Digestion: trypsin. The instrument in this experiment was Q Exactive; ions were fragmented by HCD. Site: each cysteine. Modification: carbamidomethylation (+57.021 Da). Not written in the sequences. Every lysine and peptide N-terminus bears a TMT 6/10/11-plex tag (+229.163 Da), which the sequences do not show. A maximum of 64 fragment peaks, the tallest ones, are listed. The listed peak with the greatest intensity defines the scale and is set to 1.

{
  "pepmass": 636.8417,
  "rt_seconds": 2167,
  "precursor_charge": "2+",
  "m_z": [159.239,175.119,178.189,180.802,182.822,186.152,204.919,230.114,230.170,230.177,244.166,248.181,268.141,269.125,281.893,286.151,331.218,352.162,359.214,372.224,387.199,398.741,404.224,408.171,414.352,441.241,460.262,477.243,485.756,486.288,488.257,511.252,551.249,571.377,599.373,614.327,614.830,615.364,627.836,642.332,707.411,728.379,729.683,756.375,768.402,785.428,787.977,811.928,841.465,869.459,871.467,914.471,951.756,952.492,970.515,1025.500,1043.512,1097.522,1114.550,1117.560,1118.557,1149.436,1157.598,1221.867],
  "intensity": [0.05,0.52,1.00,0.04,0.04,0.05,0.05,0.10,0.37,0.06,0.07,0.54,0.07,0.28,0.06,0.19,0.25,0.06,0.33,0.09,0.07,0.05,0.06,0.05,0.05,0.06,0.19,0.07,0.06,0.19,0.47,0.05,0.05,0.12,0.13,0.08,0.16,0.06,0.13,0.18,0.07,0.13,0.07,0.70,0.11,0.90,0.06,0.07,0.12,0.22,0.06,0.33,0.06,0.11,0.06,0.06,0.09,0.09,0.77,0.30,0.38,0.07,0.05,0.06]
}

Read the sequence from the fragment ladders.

The uncharged mass of the precursor at m/z 636.8417 (2+) is 1271.669 Da.

From a start of water plus a proton (19.018), the y ions read from the C-terminal end:
y1 175.119: +156.101 = R
y3 404.224: +229.105 = a gap that fits Q + T (order open)
y 785.428: +381.204 = a gap that this step does not resolve
y 914.471: +129.043 = E
Intact peptide (MH+) less the final y ion: 358.21 = E with the terminal +229.16

Reading the b ions from the N-terminus, with a proton (1.007) as the start:
b1 359.214: +358.207 = E with the terminal +229.16
b2 488.257: +129.043 = E
b4 642.332: +154.075 = a gap that fits G + P (order open)
b5 756.375: +114.043 = N
b6 869.459: +113.084 = L/I
b7 970.515: +101.056 = T
Spacing between the final b ion and MH+ minus water: 284.15 = a gap that fits Q + R (order open)

Joining the ladders at b 970.515 and y 175.119: 128.05 = Q

Putting the steps together: EE{154.075}NLTQR. This is not a full sequence. L is written for L/I.

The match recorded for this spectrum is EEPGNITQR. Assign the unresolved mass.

The gap of 154.075 is PG, calculated 154.074.
The whole peptide comes to 1271.667 Da, against 1271.669 measured.

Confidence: 0.99
Fragment annotation: 175.119 (y1), 230.114 (internal-TQ), 230.170 (whole tag), 269.125 (internal-PGN), 286.151 (y2-17), 331.218 (a1), 359.214 (b1), 387.199 (y3-17), 404.224 (y3), 460.262 (a2), 488.257 (b2), 614.327 (y5-17), 627.836 (prec-18^2), 642.332 (b4), 728.379 (a5), 756.375 (b5), 768.402 (y7-17), 785.428 (y7), 841.465 (a6), 869.459 (b6), 914.471 (y8), 952.492 (b7-18), 970.515 (b7)